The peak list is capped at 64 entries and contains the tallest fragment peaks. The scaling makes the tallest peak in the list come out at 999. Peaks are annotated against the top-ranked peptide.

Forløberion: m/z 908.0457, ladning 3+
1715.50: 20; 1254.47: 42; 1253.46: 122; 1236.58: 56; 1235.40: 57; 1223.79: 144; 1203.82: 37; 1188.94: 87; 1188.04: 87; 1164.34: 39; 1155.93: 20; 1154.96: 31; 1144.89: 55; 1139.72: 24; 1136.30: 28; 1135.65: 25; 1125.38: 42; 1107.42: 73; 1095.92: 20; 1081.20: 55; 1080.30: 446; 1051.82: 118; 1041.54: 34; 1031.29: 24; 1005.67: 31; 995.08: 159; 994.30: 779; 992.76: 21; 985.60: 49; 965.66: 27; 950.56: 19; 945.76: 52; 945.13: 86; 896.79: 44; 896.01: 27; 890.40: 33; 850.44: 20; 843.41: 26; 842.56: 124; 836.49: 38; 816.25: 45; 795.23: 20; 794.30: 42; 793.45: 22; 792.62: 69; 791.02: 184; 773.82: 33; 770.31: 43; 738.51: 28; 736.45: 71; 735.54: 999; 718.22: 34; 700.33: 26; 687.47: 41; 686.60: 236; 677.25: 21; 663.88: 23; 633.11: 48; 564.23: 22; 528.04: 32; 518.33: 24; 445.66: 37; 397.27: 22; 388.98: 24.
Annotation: 735.54 -> y_12²⁺, 994.30 -> y_16²⁺, 1080.30 -> y_18²⁺, 686.60 -> y_12-H3PO4²⁺ or y_11²⁺, 1223.79 -> y_21²⁺, 1253.46 -> b_11, 1051.82 -> y_17²⁺, 1188.04 -> y_20²⁺, 945.13 -> y_16-H3PO4²⁺ or y_15²⁺, 1107.42 -> b_10-H2O, 633.11 -> y_5, 1254.47 -> b_11 isotope, 1125.38 -> b_10, 718.22 -> b_7-H2O, 965.66 -> b_17²⁺, 397.27 -> y_6²⁺, 564.23 -> b_5
Top candidate: EFASEGDPEYQPPRNPDC(+57.02)PPS(+79.97)PR
Reliability: 99%
Monoisotopic mass: 2721.1167 Da
Mass error: -0.5 ppm
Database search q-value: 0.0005
Precursor neutral mass: 2721.115 Da
Order not fixed by the main ion series: E1-F2, S4-E5, P8-Y10, P12-D17, P19-R23

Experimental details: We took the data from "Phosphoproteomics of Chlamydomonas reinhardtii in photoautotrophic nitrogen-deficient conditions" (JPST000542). Sample details: organism: Chlamydomonas reinhardtii; material: cells; genotype: wild type; medium: photoautotrophic, nitrogen-deficient, air with 5% CO2. The protease here was trypsin. Instrument: LTQ Orbitrap. Low-resolution MS/MS; allow 0.5 m/z on fragment masses.